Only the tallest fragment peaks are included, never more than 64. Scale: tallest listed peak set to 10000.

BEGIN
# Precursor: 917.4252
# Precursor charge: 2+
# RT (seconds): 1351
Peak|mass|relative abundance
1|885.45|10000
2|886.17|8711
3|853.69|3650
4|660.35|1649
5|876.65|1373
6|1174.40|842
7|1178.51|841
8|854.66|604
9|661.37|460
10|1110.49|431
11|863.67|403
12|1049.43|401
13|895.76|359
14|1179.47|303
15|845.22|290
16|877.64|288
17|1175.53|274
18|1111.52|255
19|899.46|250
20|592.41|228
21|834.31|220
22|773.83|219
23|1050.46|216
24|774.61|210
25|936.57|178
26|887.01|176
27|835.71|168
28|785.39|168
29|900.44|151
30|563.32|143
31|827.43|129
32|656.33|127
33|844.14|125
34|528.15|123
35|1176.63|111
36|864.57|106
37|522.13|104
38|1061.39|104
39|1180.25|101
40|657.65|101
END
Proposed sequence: TREGTDLYLEM(ox)M(ox)QSK (strong, 90%)
Mods: oxidation on M11 and oxidation on M12
Elemental formula: C75H124N20O29S2
Precursor error: +4.0 ppm
Intensity explained: 14%
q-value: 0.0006
Taxon: Trypanosoma brucei
Measured neutral mass: 1832.836 Da
Residues whose order the peaks leave open: T1-D6, L7-L9, M11-K15
Assignments: 1174.40 [y9+], 660.35 [b6+], 1049.43 [b9+], 1178.51 [b10+], 661.37 [b6+ isotope], 1050.46 [b9+ isotope], 1175.53 [y9+ isotope], 1179.47 [b10+ isotope]

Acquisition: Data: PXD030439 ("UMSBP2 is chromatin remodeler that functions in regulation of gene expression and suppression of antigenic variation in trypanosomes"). The specimen is from Trypanosoma brucei. Experimental condition: material: cell lysate; treatment: affinity pull-down with TbUMSBP2 bait; extract: high-salt eluate, SDS-PAGE gel band, tryptic digest. The peptides result from digestion with trypsin. The measurements used LTQ Orbitrap as the mass spectrometer and CID for fragmentation. Low-resolution MS/MS; allow 0.5 m/z on fragment masses.